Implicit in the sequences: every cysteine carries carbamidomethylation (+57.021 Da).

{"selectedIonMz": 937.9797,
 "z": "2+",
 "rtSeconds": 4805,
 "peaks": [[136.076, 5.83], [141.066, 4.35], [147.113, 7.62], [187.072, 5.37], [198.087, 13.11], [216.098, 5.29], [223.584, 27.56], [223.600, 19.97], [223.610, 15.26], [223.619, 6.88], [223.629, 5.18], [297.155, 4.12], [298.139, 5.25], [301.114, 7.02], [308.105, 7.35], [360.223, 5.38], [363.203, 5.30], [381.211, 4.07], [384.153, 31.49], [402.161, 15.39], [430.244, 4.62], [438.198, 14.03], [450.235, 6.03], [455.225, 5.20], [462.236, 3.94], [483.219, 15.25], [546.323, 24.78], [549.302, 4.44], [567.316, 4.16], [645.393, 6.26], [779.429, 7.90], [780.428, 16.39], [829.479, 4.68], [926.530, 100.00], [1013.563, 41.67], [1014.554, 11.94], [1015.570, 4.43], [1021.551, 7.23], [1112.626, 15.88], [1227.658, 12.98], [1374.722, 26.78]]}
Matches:
  GENTVFDVSPPSVSVNVK (confidence 99%)
PTMs: none; Molecular formula: C82H131N21O29; Share of listed intensity explained: 65%; Bonds covered: 13 of 17; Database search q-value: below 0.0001; Observed mass: 1873.945 Da
Explained peaks:
  926.530 y9
  1013.563 y10
  384.153 b4-H2O
  1374.722 y13
  546.323 y5
  1112.626 y11
  402.161 b4
  483.219 b5-H2O
  198.087 int. NT-H2O
  1227.658 y12
  147.113 y1
  301.114 b3
  645.393 y6
  360.223 y3
  187.072 b2
  216.098 int. NT
  829.479 y8
  567.316 int. PPSVSV
  381.211 int. VSPP
  462.236 int. NTVF

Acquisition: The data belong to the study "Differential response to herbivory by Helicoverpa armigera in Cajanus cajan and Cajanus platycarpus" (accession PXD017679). This one is from Cajanus cajan. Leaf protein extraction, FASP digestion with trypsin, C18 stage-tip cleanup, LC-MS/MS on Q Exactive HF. Recorded for this sample: material: leaf. Proteolytic enzyme: trypsin. The measurements were made on Q Exactive HF.